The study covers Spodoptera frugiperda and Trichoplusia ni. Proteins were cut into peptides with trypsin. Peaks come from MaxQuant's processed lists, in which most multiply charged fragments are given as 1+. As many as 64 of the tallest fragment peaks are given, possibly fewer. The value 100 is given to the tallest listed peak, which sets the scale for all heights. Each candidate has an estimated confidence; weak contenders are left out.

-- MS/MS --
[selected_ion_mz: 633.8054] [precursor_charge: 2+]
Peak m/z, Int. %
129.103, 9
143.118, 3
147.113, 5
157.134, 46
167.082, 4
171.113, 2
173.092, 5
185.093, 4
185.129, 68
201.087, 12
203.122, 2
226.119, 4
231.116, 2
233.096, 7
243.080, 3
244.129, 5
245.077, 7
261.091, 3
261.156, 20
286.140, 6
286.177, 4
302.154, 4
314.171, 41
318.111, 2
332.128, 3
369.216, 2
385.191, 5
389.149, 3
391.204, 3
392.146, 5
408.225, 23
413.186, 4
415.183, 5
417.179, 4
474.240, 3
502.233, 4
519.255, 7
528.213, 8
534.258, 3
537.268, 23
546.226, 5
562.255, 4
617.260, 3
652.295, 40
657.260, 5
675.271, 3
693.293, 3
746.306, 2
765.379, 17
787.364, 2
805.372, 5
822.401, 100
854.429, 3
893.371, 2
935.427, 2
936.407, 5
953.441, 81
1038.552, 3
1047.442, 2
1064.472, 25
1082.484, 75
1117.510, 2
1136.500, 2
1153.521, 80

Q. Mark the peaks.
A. y1 (147.113), y2 (261.156), y3 (408.225), y4 (537.268), y5 (652.295), y6 (765.379), y7 (822.401), y8 (953.441), y9 (1082.484), y10 (1153.521), b2 (185.129), b3 (314.171), b5 (502.233), y1-H2O (129.103), y2-NH3 (244.129), y4-H2O (519.255), y7-NH3 (805.372), y8-H2O (935.427), y8-NH3 (936.407), y9-H2O (1064.472), y10-NH3 (1136.500), a2 (157.134), a3 (286.177), a5 (474.240), GL-CO internal (143.118), GL internal (171.113), AE-CO internal (173.092), AE internal (201.087), EM-CO internal (233.096), EM-H2O internal (243.080), DE internal (245.077), EM internal (261.091), GLD internal (286.140), MGL internal (302.154), EMG internal (318.111), AEM internal (332.128), AEMG internal (389.149), DEF internal (392.146), GLDE internal (415.183), MGLD internal (417.179)

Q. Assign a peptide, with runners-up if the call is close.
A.
- IAEMGLDEFNK	99%

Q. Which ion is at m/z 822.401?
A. m/z 822.401, ion y7, the last 7 residues (GLDEFNK), charge 1+.

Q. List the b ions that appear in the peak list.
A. b2, b3 and b5.

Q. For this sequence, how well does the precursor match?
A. A theoretical m/z of 633.8054 puts the error at 0.0 ppm.

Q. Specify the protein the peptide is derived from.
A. Mitochondrial genome maintenance exonuclease 1 (LOC113495825, A0A7E5VQP7, Trichoplusia ni), residues 211 to 221; it is shared, with other genes numbering 2.